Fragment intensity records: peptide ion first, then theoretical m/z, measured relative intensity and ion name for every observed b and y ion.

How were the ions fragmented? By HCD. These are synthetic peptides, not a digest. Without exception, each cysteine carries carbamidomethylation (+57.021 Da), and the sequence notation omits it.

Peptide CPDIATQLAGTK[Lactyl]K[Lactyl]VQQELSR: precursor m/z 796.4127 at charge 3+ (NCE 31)
175.119 70 y1+
262.151 51 y2+
375.235 43 y3+
430.235 7 y7++
486.202 4 b4+
504.278 29 y4+
630.351 1 y9++
632.336 68 y5+
664.829 3 b12++
680.875 3 y10++
709.386 2 y11++
760.395 62 y6+
786.345 7 b7+
801.446 3 y13++
859.463 100 y7+
1027.488 9 b10+
1059.579 48 y8+
1107.060 12 b19++
1259.695 7 y9+
1417.765 7 y11+
1488.802 3 y12+

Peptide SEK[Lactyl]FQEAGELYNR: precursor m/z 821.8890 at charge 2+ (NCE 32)
175.119 52 y1+
217.082 17 b2+
289.162 21 y2+
411.187 1 b6++
417.198 100 b3+
452.225 23 y3+
540.259 2 y9++
564.266 9 b4+
565.309 28 y4+
692.325 7 b5+
694.352 14 y5+
713.852 1 y11++
751.373 64 y6+
892.405 2 b7+
949.426 1 b8+
951.453 57 y8+
1078.469 1 b9+
1079.512 63 y9+
1191.553 6 b10+
1226.580 65 y10+
1354.616 2 b11+
1426.696 8 y11+

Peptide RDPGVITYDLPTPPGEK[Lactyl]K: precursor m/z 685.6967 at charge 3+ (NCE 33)
147.113 5 y1+
263.143 1 b5++
272.135 10 b2+
315.676 3 y5++
319.685 2 b6++
347.229 8 y2+
364.203 41 y6++
370.208 9 b7++
414.727 1 y7++
426.210 3 b4+
451.740 1 b8++
463.253 5 y8++
476.271 1 y3+
509.254 1 b9++
519.795 1 y9++
525.278 27 b5+
533.293 3 y4+
614.322 1 b11++
630.346 24 y5+
638.362 30 b6+
709.364 11 y12++
727.398 100 y6+
739.410 14 b7+
828.446 8 y7+
902.473 3 b8+
925.499 37 y8+
1017.500 97 b9+
1038.583 2 y9+
1130.584 23 b10+
1153.610 3 y10+
1316.673 1 y11+
1328.684 2 b12+
1417.721 1 y12+